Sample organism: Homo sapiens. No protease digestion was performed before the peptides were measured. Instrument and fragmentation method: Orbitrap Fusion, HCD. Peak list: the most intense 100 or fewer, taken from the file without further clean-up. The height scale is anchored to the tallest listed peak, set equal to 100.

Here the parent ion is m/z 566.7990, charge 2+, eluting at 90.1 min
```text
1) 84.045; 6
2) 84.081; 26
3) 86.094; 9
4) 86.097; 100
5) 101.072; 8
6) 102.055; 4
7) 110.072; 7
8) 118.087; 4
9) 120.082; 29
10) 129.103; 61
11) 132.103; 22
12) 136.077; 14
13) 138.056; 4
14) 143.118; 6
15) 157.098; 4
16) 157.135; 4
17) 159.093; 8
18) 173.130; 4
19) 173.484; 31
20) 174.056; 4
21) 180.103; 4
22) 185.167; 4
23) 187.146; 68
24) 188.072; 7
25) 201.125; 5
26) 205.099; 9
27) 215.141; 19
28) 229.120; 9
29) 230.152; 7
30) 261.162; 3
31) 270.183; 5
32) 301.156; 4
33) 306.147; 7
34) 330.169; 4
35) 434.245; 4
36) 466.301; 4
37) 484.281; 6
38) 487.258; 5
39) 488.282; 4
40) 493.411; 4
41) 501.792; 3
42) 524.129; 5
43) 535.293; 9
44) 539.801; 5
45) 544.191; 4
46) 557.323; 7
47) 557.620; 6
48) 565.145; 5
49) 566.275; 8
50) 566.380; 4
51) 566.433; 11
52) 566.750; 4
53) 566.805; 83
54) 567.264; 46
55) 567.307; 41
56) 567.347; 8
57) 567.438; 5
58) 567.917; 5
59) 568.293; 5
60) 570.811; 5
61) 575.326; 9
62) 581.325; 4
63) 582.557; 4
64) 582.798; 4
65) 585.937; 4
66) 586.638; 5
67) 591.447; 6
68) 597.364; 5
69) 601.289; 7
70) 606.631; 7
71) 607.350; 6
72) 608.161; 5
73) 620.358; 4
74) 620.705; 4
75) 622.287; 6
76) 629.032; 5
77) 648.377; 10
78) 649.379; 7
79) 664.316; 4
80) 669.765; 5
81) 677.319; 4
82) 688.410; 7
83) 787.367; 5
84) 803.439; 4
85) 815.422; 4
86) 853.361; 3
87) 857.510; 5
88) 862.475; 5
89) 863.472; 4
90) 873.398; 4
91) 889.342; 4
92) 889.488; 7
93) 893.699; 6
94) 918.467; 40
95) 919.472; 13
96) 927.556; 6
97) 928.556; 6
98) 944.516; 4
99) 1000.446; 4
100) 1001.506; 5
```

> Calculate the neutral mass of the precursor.
Taking the proton mass 1.00728 off the m/z and then multiplying by 2 gives 1131.583 Da.

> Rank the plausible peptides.
TLDDIKEWL
Chance of being right: 0.99
Competing matches: none

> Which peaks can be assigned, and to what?
84.045 E-H2O immonium; 84.081 K-NH3 immonium; 86.097 L/I immonium; 102.055 E immonium; 132.103 y1; 159.093 W immonium; 187.146 a2; 215.141 b2; 330.169 b3; 566.805 precursor++; 567.307 precursor++ isotope; 575.326 y4; 688.410 y5; 803.439 y6; 815.422 b7; 918.467 y7; 919.472 y7 isotope; 1001.506 b8
Probably co-isolated: GVIDVITKTW [z=2] - 157.098 b2; 205.099 y1; 270.183 b3; 306.147 y2; 434.245 y3; 484.281 b5; 535.293 y4; 597.364 b6; 648.377 y5; 862.475 y7; 927.556 b9